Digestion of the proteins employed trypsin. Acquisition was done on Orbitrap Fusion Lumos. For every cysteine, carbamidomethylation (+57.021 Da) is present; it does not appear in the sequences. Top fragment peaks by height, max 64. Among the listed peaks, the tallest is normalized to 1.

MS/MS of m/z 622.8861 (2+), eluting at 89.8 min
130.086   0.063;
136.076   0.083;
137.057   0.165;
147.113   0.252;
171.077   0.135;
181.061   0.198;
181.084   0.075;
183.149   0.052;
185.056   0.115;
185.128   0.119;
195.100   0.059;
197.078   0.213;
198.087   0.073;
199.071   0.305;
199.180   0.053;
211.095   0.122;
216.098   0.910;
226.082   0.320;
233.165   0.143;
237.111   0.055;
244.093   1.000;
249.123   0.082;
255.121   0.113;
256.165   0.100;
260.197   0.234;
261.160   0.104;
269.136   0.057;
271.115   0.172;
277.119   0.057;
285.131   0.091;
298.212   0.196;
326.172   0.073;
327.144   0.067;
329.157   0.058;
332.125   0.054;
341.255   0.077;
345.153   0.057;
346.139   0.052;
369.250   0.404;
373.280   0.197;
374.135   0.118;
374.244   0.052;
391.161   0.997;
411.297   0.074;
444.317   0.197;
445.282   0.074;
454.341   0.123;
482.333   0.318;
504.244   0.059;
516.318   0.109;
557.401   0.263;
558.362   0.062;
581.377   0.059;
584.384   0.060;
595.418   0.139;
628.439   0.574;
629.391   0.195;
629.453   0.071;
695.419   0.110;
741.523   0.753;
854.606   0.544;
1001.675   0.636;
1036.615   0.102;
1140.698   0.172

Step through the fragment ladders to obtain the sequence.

With a charge of 2+, the precursor at m/z 622.8861 amounts to 1243.758 Da as a neutral molecule.

The y-ion series, read from the C-terminus, with a start of 19.018 (water plus a proton):
y1 147.113: +128.095 = K
y2 260.197: +113.084 = L/I
y3 373.280: +113.083 = L/I
y4 444.317: +71.037 = A
y5 557.401: +113.084 = L/I
y6 628.439: +71.038 = A
y7 741.523: +113.084 = L/I
y8 854.606: +113.083 = L/I
y9 1001.675: +147.069 = F
Gap from the last y ion to MH+: 243.09 = a gap (could be D + Q, or E + N, or G + W, in either order)

b series read N-terminus first; origin at a proton (1.007):
b2 244.093: +243.086 = a gap (could be D + Q, or E + N, or G + W, in either order)
b3 391.161: +147.068 = F
b4 504.244: +113.083 = L/I

Sequence with mass gaps: <gap 243.086>FLLALALLK. Each L may be isoleucine.

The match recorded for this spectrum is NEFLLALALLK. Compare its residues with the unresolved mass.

243.086 Da is NE, whose residues add up to 243.086.
Peptide mass: 1243.754 Da (calculated).

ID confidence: 0.99
Matched peaks: 244.093 b(2)+ | 391.161 b(3)+ | 216.098 a(2)+ | 741.523 y(7)+ | 1001.675 y(9)+ | 628.439 y(6)+ | 854.606 y(8)+ | 369.250 internal LALA | 226.082 b(2)-H2O+ | 557.401 y(5)+ | 147.113 y(1)+ | 260.197 y(2)+ | 373.280 y(3)+ | 444.317 y(4)+ | 298.212 internal LLA | 233.165 internal FL-CO | 185.128 internal LA | 374.135 b(3)-NH3+ | 261.160 internal FL | 256.165 internal ALA | 249.123 internal EF-CO | 411.297 internal LLAL | 445.282 internal FLLA | 130.086 y(1)-NH3+ | 504.244 b(4)+ | 277.119 internal EF | 374.244 internal FLL